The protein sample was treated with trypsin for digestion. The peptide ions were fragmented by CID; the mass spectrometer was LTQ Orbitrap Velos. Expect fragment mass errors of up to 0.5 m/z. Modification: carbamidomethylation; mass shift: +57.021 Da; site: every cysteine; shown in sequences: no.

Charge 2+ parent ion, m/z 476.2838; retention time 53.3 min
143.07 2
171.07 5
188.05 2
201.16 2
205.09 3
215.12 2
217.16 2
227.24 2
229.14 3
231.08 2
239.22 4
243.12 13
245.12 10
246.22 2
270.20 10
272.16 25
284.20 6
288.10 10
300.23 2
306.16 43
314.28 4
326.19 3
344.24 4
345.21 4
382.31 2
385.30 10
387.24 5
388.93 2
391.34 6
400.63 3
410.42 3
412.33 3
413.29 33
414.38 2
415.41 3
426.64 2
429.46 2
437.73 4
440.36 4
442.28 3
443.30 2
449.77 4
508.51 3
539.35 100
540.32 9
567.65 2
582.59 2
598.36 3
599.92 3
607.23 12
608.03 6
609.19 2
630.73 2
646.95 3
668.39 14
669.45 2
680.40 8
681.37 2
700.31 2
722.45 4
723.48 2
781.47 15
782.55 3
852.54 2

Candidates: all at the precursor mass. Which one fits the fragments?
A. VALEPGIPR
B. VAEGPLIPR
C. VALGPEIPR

Pick A, VALEPGIPR.

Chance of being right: 0.99
Ions assigned: 539.35 y5+, 413.29 b4+, 272.16 y2+, 781.47 y7+, 668.39 y6+, 270.20 y5++, 385.30 y3+, 540.32 y5+ 13C, 680.40 b7+, 284.20 b3+, 171.07 b2+, 782.55 y7+ 13C, 442.28 y4+, 414.38 b4+ 13C, 669.45 y6+ 13C, 681.37 b7+ 13C